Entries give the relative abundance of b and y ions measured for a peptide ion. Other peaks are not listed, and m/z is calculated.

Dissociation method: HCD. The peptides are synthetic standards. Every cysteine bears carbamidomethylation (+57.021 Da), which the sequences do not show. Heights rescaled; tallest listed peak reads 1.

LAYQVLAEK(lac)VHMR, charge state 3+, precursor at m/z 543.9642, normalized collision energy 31
175.119;0.51 y1
185.128;0.48 b2
222.113;0.06 y3++
306.159;0.22 y2
348.192;0.09 b3
371.705;0.06 y5++
436.226;0.16 y6++
443.218;0.52 y3
471.745;0.30 y7++
476.250;0.05 b4
528.287;0.38 y8++
542.287;0.31 y4
544.803;0.15 b9++
575.319;0.10 b5
577.821;0.31 y9++
594.337;0.01 b10++
641.850;0.17 y10++
723.382;0.13 y11++
728.387;0.11 b12++
742.403;0.24 y5
758.901;0.07 y12++
759.440;0.01 b7
871.445;0.35 y6
888.483;0.01 b8
942.483;1.00 y7
1055.567;0.33 y8
1154.635;0.25 y9
1282.694;0.01 y10

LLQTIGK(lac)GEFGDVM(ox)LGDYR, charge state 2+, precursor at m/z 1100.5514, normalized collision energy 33
175.119;0.44 y1
227.175;0.14 b2
338.182;1.00 y2
355.234;0.22 b3
456.282;0.16 b4
510.231;0.12 y4
623.315;0.08 y5
869.419;0.18 y7
1041.467;0.11 y9
1188.535;0.12 y10
1374.599;0.26 y12
1574.716;0.09 y13
1631.737;0.13 y14

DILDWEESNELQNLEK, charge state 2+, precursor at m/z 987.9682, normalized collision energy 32
147.113;0.98 y1
229.118;1.00 b2
276.155;0.21 y2
342.202;0.57 b3
389.239;0.08 y3
457.229;0.60 b4
631.341;0.21 y5
643.309;0.17 b5
744.425;0.18 y6
772.351;0.24 b6
873.468;0.20 y7
901.394;0.11 b7
1074.543;0.31 y9
1203.585;0.28 y10
1231.511;0.11 b10
1332.628;0.12 y11
1518.707;0.10 y12
1586.697;0.15 b13
1746.818;0.05 y14

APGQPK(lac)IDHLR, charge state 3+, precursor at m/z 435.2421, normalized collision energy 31
169.097;0.13 b2
175.119;0.38 y1
213.135;0.09 y3++
226.119;0.04 b3
270.648;0.04 y4++
288.203;0.10 y2
326.177;0.03 b6++
327.190;0.03 y5++
354.177;0.12 b4
425.262;0.28 y3
427.248;0.08 y6++
451.230;0.01 b5
475.775;1.00 y7++
539.804;0.01 y8++
540.289;0.24 y4
565.304;0.01 b10++
568.315;0.18 y9++
616.841;0.08 y10++
651.346;0.01 b6
653.373;0.25 y5
853.489;0.07 y6
879.457;0.01 b8
950.542;0.36 y7
1135.622;0.02 y9

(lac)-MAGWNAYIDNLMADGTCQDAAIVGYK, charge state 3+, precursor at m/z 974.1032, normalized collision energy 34
147.113;0.33 y1
310.176;0.12 y2
367.198;1.00 y3
466.266;0.89 y4
579.350;0.27 y5
650.387;0.28 y6
721.424;0.35 y7
964.510;0.12 y9

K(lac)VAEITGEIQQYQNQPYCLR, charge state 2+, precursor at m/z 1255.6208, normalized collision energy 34
175.119;0.61 y1
288.203;0.14 y2
300.192;0.80 b2
371.229;1.00 b3
500.271;0.91 b4
613.356;0.18 b5
771.425;0.10 b7
900.467;0.28 b8
1796.839;0.15 y14

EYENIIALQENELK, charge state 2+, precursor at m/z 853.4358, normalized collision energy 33
147.113;0.86 y1
293.113;0.19 b2
536.199;0.24 b4
632.325;0.28 y5
649.283;0.24 b5
760.384;0.31 y6
873.468;0.51 y7
944.505;1.00 y8
1057.589;0.94 y9
1170.673;0.27 y10
1203.589;0.34 b10

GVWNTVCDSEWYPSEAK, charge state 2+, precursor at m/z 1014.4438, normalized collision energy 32
147.113;0.22 y1
157.097;0.16 b2
218.150;0.18 y2
343.176;0.18 b3
347.193;0.08 y3
531.277;1.00 y5
558.267;0.07 b5
606.264;0.07 y10++
657.336;0.02 b6
694.341;0.24 y6
817.366;0.02 b7
843.359;0.01 y14++
880.420;0.24 y7
932.393;0.01 b8
1096.495;0.04 y9
1148.468;0.01 b10
1211.521;0.12 y10
1371.552;0.26 y11
1470.621;0.06 y12
1571.668;0.05 y13
1685.711;0.02 y14

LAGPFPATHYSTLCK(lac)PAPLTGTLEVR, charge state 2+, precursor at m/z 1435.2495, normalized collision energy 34
175.119;0.32 y1
242.150;0.08 b3
274.187;0.16 y2
486.271;0.12 b5
674.383;0.13 y6
775.431;0.14 y7
892.468;0.18 b9
985.568;0.40 y9
1055.531;0.19 b10
1153.658;1.00 y11
1353.774;0.09 y12

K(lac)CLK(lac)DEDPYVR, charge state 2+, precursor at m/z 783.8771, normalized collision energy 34
175.119;0.14 y1
274.187;0.03 y2
437.251;0.02 y3
534.303;1.00 y4
649.330;0.05 y5
778.373;0.11 y6
893.400;0.27 y7
1093.516;0.24 y8
1206.600;0.30 y9